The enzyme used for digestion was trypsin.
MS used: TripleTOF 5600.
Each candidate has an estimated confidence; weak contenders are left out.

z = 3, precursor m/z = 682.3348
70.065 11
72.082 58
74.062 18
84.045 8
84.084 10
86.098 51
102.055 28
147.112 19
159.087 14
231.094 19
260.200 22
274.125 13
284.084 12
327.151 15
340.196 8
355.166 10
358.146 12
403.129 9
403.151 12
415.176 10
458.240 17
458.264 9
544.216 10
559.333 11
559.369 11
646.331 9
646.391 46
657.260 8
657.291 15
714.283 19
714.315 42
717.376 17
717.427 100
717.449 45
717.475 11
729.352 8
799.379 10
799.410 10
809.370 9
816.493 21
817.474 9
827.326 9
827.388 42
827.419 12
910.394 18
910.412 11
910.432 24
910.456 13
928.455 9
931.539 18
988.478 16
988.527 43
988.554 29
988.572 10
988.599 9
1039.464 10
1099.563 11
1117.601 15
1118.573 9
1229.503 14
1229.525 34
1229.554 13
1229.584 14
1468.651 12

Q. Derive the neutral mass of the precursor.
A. 2043.983 Da, where the mass equals 3 times (m/z − 1.00728).

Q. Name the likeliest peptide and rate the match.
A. LPEMGEGLTEGDVASWLIK (99%)

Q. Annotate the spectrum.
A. 717.427 is y(6), 72.082 is imm V, 86.098 is imm L/I, 646.391 is y(5), 827.388 is b(8), 714.315 is b(7), 1229.525 is b(12), 988.554 is y(9), 102.055 is imm E, 910.432 is b(9)-H2O, 260.200 is y(2), 816.493 is y(7), 147.112 is y(1), 231.094 is internal TE, 74.062 is y(1)++, 931.539 is y(8), 458.240 is internal ASWL, 657.291 is b(6), 1117.601 is y(10), 274.125 is internal SW, 403.151 is internal TEGD, 1468.651 is b(15)-H2O, 358.146 is internal PEM, 1099.563 is y(10)-H2O, 70.065 is imm P, 559.369 is y(4), 544.216 is internal PEMGE, 1039.464 is b(10)-H2O, 799.410 is a(8), 928.455 is b(9), 809.370 is b(8)-H2O, 84.045 is imm E-H2O, 340.196 is b(3)

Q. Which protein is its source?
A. Dihydrolipoamide acetyltransferase component of pyruvate dehydrogenase complex (Lreu_0633, A5VJ74, Limosilactobacillus reuteri), residues 7 to 25.